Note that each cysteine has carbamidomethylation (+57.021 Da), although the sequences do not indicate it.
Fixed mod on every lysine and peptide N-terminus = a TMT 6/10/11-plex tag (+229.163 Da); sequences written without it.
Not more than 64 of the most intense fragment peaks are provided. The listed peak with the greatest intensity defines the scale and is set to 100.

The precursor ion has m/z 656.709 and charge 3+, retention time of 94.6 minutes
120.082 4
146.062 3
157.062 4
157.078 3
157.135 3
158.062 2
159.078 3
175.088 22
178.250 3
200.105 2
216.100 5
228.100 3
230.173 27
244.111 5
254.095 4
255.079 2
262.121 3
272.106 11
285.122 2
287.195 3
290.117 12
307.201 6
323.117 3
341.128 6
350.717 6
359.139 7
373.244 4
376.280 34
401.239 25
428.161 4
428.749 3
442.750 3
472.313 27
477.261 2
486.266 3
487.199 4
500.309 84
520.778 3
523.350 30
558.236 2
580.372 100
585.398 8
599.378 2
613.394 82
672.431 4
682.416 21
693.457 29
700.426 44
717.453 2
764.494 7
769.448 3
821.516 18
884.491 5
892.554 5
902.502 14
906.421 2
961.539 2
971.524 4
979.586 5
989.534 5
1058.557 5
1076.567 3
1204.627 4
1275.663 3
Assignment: GNVISW[+15.9949]SSAGALGFK (0.90)
Modifications: oxidation on W6; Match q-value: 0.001; Organism: Desulfitobacterium hafniense
Peak assignments: 580.372 (y3), 500.309 (b3), 613.394 (b4), 700.426 (b5), 376.280 (y1), 523.350 (y2), 693.457 (y4), 472.313 (a3), 230.173 (whole tag), 401.239 (b2), 682.416 (b5-H2O), 821.516 (y6), 902.502 (b6), 290.117 (internal SW[+15.9949]), 272.106 (internal SW[+15.9949]-H2O), 585.398 (a4), 764.494 (y5), 979.586 (y8), 989.534 (b7), 884.491 (b6-H2O), 892.554 (y7), 216.100 (internal SAG), 1058.557 (b8-H2O), 672.431 (a5), 1204.627 (b10), 373.244 (a2), 971.524 (b7-H2O), 120.082 (Imm-F), 1275.663 (b11), 262.121 (internal SW[+15.9949]-CO), 159.078 (internal SA), 287.195 (b1), 1076.567 (b8), 200.105 (internal AGA), 961.539 (a7)

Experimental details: The material is from Desulfitobacterium hafniense DCB-2. The sample: strain: DCB-2; material: cells; extract: OFF-Gel peptide fraction; fraction: 12. Enzyme: trypsin. How were the spectra acquired? On Orbitrap Fusion Lumos, using HCD.